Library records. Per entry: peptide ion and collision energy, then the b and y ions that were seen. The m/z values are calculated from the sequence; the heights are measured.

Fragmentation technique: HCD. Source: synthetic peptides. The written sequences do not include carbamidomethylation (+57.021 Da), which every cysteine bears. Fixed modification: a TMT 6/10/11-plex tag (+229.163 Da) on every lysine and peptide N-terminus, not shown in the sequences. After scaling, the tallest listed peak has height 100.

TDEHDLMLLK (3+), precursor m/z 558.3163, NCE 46
331.22 (8) b1+
356.68 (37) b4++
376.28 (47) y1+
414.19 (100) b5++
446.24 (51) b2+
470.73 (3) b6++
489.36 (35) y2+
575.29 (78) b3+
602.44 (19) y3+
712.35 (2) b4+
733.48 (9) y4+
827.37 (12) b5+
846.57 (2) y5+

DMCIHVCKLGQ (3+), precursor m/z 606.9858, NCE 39
147.08 (11) y1+
204.10 (4) y2+
345.20 (34) b1+
443.71 (53) b5++
476.24 (27) b2+
535.80 (4) y7++
573.26 (10) b7++
636.27 (100) b3+
674.44 (12) y4+
737.88 (1) y10++
749.35 (60) b4+
751.89 (1) b8++
834.47 (31) y5+
886.41 (8) b5+
933.54 (18) y6+
985.48 (3) b6+
1070.60 (4) y7+

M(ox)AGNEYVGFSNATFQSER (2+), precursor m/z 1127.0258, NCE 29
175.12 (38) y1+
377.21 (38) b1+
448.24 (12) b2+
666.32 (25) y5+
748.35 (25) b5+
767.37 (12) y6+
838.41 (12) y7+
911.41 (25) b6+
952.45 (25) y8+
1010.48 (38) b7+
1039.48 (38) y9+
1186.55 (25) y10+
1214.57 (12) b9+
1243.57 (100) y11+
1342.64 (50) y12+
1505.70 (38) y13+
1805.81 (25) y16+
1876.85 (25) y17+

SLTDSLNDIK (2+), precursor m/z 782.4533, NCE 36
317.20 (34) b1+
376.28 (52) y1+
430.29 (24) b2+
489.36 (100) y2+
531.33 (13) b3+
604.39 (11) y3+
646.36 (79) b4+
718.43 (20) y4+
733.39 (21) b5+
831.51 (9) y5+
846.48 (13) b6+
918.55 (44) y6+
960.52 (10) b7+
1033.57 (13) y7+
1075.55 (71) b8+
1134.62 (17) y8+
1188.63 (14) b9+
1247.70 (8) y9+

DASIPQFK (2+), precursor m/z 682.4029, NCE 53
345.20 (100) b1+
376.28 (16) y1+
416.23 (67) b2+
503.27 (59) b3+
523.34 (10) y2+
616.35 (3) b4+
651.40 (2) y3+
748.46 (3) y4+

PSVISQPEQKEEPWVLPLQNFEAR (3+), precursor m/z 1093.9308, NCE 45
175.12 (41) y1+
246.16 (45) y2+
327.22 (4) b1+
375.20 (5) y3+
414.26 (100) b2+
513.32 (89) b3+
522.27 (10) y4+
626.41 (52) b4+
636.31 (10) y5+
713.44 (36) b5+
764.37 (8) y6+
776.96 (4) b10++
841.50 (44) b6+
877.45 (4) y7+
906.00 (7) b12++
954.53 (6) b13++
974.51 (43) y8+
1047.57 (5) b14++
1067.59 (8) b8+
1087.59 (17) y9+
1186.66 (10) y10+
1195.65 (4) b9+
1372.74 (3) y11+
1469.79 (14) y12+
1598.83 (2) y13+

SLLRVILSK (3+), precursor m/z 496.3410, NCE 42
317.20 (21) b1+
350.24 (52) b4++
376.28 (43) y1+
399.77 (8) b5++
430.29 (62) b2+
456.32 (10) b6++
463.31 (100) y2+
512.86 (10) b7++
543.37 (36) b3+
556.37 (8) b8++
576.39 (86) y3+
585.91 (4) y8++
689.48 (34) y4+
699.47 (4) b4+
788.54 (24) y5+
911.62 (3) b6+

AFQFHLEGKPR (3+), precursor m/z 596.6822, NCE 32
175.12 (21) y1+
272.17 (31) y2+
301.21 (28) b1+
315.22 (3) y3++
343.73 (100) y4++
408.25 (9) y5++
430.73 (89) b5++
448.28 (22) b2+
464.79 (20) y6++
487.28 (23) b6++
533.32 (41) y7++
551.80 (22) b7++
576.33 (77) b3+
580.31 (4) b8++
606.86 (20) y8++
670.89 (16) y9++
686.45 (37) y4+
723.40 (99) b4+
744.42 (47) y10++
758.94 (35) b9++
807.46 (37) b10++
860.46 (19) b5+
928.58 (52) y6+
973.55 (7) b6+
1065.64 (15) y7+
1102.59 (21) b7+
1159.61 (3) b8+
1212.71 (8) y8+

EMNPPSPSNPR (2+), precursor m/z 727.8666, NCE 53
175.12 (31) y1+
272.17 (30) y2+
359.21 (100) b1+
473.25 (5) y4+
483.24 (3) y9++
490.25 (39) b2+
570.30 (12) y5+
604.30 (55) b3+
657.33 (9) y6+
701.35 (10) b4+
754.38 (4) y7+
851.44 (7) y8+

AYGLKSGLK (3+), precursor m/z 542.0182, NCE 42
301.21 (100) b1+
376.28 (94) y1+
464.27 (41) b2+
489.36 (22) y2+
495.84 (16) y5++
496.32 (22) b5++
521.29 (45) b3+
539.84 (9) b6++
546.38 (51) y3+
552.38 (9) y6++
568.35 (24) b7++
580.89 (46) y7++
624.89 (18) b8++
633.41 (91) y4+
662.42 (54) y8++
990.67 (5) y5+
991.63 (6) b5+

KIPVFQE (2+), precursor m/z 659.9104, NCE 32
148.06 (8) y1+
423.19 (14) y3+
448.82 (100) b4++
522.35 (84) b5++
586.38 (99) b6++
587.43 (36) b1+
619.31 (24) y5+
700.51 (41) b2+
732.39 (5) y6+
797.56 (2) b3+
896.63 (18) b4+
1043.70 (15) b5+